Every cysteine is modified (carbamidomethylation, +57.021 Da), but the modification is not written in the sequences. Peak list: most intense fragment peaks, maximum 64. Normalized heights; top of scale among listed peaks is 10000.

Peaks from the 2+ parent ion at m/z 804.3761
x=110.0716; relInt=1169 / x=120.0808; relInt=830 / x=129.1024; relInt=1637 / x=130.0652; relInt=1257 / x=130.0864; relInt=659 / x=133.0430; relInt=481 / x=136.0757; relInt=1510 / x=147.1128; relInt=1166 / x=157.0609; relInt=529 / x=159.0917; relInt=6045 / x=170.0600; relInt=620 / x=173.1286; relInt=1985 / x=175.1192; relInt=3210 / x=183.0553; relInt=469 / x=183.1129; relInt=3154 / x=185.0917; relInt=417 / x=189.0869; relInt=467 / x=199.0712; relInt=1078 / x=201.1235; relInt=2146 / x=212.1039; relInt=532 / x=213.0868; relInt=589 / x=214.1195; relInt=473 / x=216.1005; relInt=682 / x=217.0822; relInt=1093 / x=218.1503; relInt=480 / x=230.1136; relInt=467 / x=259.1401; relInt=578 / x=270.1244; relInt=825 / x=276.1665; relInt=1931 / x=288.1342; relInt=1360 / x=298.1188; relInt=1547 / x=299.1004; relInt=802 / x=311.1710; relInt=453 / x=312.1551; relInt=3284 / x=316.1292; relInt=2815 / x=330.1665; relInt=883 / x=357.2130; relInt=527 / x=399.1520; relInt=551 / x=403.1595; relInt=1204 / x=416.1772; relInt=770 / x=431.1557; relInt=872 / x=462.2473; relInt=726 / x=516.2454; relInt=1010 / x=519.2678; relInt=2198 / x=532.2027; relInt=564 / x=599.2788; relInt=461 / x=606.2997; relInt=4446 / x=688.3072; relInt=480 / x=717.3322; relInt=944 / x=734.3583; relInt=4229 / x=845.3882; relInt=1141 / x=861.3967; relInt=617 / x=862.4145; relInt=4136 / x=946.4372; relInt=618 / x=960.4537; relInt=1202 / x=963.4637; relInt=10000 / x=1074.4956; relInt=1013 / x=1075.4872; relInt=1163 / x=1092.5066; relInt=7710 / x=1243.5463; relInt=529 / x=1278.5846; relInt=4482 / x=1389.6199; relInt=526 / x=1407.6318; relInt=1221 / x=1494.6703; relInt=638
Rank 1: ISEWETQQSGWTR (near certain, 99%)
Mods: none; Mass error: +0.0 ppm; Matched intensity: 80%; Bonds covered: 12 of 12; Order not fixed by the main ion series: none
Annotation:
Imm-W: 159.0917
a2: 173.1286
y1: 175.1192
b2-H2O: 183.1129
internal SE-CO: 189.0869
internal SE-H2O: 199.0712
b2: 201.1235
internal TQ-H2O: 212.1039
internal SE: 217.0822
internal TQ: 230.1136
y2-NH3: 259.1401
internal WT-H2O: 270.1244
y2: 276.1665
internal WT: 288.1342
internal EW-H2O: 298.1188
b3-H2O: 312.1551
internal EW: 316.1292
b3: 330.1665
internal SEW: 403.1595
y3: 462.2473
b4: 516.2454
y4: 519.2678
internal SEWE: 532.2027
y5: 606.2997
y6-NH3: 717.3322
y6: 734.3583
y7-NH3: 845.3882
y7: 862.4145
y8-NH3: 946.4372
y8: 963.4637
y9-H2O: 1074.4956
y9-NH3: 1075.4872
y9: 1092.5066
y10: 1278.5846
y11-H2O: 1389.6199
y11: 1407.6318
y12: 1494.6703

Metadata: Species listed for the study: Spodoptera frugiperda and Trichoplusia ni. Experimental condition: strain: Sf21; material: cells; extract: tryptic peptides, high pH reversed-phase prefractionated; method: MaxQuant Andromeda peak list, HCD FTMS. The enzyme used for digestion was trypsin. The peak lists were processed by MaxQuant, which moves fragments of known charge to their 1+ m/z.